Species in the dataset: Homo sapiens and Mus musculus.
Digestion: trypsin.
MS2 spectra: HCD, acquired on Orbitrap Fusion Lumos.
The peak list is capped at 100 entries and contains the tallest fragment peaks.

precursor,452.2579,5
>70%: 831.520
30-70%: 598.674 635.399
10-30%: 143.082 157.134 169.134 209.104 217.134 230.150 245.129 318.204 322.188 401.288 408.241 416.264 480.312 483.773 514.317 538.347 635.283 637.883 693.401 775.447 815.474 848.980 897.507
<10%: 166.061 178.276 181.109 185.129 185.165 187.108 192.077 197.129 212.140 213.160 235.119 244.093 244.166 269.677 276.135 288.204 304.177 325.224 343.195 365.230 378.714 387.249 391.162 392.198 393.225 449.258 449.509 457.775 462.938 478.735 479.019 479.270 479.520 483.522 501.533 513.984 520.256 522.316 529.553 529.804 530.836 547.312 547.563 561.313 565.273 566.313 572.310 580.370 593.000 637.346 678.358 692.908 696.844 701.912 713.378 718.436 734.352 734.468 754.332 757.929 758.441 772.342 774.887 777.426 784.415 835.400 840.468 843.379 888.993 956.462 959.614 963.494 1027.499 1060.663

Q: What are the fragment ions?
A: {"b_2": 143.082, "internal AL-CO": 157.134, "internal PV-CO": 169.134, "internal AH-CO": 181.109, "internal AL": 185.129, "internal PV": 197.129, "internal AH": 209.104, "internal TK-H2O": 212.140, "internal PF-CO": 217.134, "internal TK": 230.150, "internal HP": 235.119, "internal QD": 244.093, "internal PF": 245.129, "y_4++": 269.677, "internal FQ": 276.135, "y_2": 288.204, "y_5++": 318.204, "internal LAH": 322.188, "internal KPV": 325.224, "y_10+++": 387.249, "internal FQD": 391.162, "internal PFF": 392.198, "internal ALAH": 393.225, "y_3": 401.288, "y_7++": 416.264, "y_8++": 480.312, "internal PFFQ": 520.256, "y_9++": 530.836, "y_4": 538.347, "b_6": 561.313, "y_10++": 580.370, "y_15+++": 598.674, "internal PFFQD": 635.283, "y_5": 635.399, "y_11++": 637.883, "y_12-H2O++": 692.908, "y_12-NH3++": 693.401, "y_12++": 701.912, "internal PFFQDV": 734.352, "y_6": 734.468, "y_13++": 775.447, "y_7": 831.520, "y_14-NH3++": 840.468, "y_14++": 848.980, "y_15-NH3++": 888.993, "y_15++": 897.507, "y_8": 959.614, "y_9": 1060.663}

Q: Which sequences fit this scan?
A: AALAHPFFQDVTKPVPHLRL, 99%

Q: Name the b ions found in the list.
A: b2 and b6.